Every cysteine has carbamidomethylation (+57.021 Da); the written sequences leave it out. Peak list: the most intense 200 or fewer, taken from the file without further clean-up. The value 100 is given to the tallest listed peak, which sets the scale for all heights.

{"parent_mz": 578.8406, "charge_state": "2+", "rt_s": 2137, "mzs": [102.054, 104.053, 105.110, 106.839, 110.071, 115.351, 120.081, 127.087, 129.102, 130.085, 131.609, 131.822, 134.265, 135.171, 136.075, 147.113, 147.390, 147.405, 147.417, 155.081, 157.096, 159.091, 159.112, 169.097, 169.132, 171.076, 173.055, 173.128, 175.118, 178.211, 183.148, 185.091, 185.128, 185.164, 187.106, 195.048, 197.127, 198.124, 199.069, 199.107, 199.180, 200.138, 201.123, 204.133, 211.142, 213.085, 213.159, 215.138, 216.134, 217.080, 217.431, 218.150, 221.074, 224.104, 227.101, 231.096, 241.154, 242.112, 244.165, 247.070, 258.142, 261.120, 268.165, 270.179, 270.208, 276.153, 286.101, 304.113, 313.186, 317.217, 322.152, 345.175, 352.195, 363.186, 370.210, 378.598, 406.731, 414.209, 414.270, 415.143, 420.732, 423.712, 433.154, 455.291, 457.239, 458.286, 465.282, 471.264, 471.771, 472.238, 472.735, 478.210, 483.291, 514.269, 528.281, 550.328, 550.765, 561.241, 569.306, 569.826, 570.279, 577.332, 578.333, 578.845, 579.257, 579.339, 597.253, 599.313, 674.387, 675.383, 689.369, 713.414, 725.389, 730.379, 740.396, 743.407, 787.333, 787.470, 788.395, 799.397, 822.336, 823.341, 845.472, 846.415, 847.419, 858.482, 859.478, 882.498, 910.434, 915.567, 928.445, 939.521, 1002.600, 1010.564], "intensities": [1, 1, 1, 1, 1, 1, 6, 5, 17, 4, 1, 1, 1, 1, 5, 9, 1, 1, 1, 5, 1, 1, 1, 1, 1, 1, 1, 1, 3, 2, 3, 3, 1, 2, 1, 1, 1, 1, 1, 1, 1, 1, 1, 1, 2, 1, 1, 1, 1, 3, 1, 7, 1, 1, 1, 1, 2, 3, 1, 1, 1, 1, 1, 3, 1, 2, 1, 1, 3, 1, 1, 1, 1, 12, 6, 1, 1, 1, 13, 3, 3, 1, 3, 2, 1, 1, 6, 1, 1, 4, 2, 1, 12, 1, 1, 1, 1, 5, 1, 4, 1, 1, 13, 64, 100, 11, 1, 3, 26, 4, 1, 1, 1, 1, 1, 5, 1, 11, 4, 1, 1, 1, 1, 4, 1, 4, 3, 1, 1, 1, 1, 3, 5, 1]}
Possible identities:
1. GPSKLPYPVAK: 0.99
Modifications: none | Theoretical neutral mass: 1155.6652 Da | Precursor mass error: +1.3 ppm | Explained intensity: 51% | Bonds covered: 9 of 10 | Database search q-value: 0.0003 | Stretches of unproven order: P6-Y7
Interpreted peaks: 127.087: a2; 129.102: y1-H2O; 130.085: y1-NH3; 136.075: imm Y; 147.113: y1; 155.081: b2; 157.096: internal PS-CO; 169.132: internal PV-CO; 183.148: internal LP-CO; 185.091: internal PS; 197.127: internal PV; 198.124: internal SK-H2O; 200.138: y2-H2O; 201.123: y2-NH3; 211.142: internal LP; 216.134: internal SK; 218.150: y2; 224.104: b3-H2O; 242.112: b3; 261.120: internal PY; 268.165: internal PVA; 313.186: internal PSK; 317.217: y3; 352.195: b4-H2O; 370.210: b4; 414.270: y4; 420.732: b8^2; 455.291: a5; 457.239: internal PYPV; 458.286: y8^2; 465.282: b5-H2O; 471.264: internal LPYP; 483.291: b5; 528.281: internal PYPVA; 550.328: y10^2; 578.845: precursor^2; 579.339: precursor^2 iso1; 674.387: y6; 675.383: y6 iso1; 725.389: b7-H2O; 743.407: b7; 787.470: y7; 915.567: y8; 939.521: b9; 1002.600: y9; 1010.564: b10

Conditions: Sample conditions: run type: standard; material: synthetic tryptic peptide pool. Recorded with HCD fragmentation (instrument: Orbitrap Fusion ETD). No biological sample was used; the peptides were synthesised.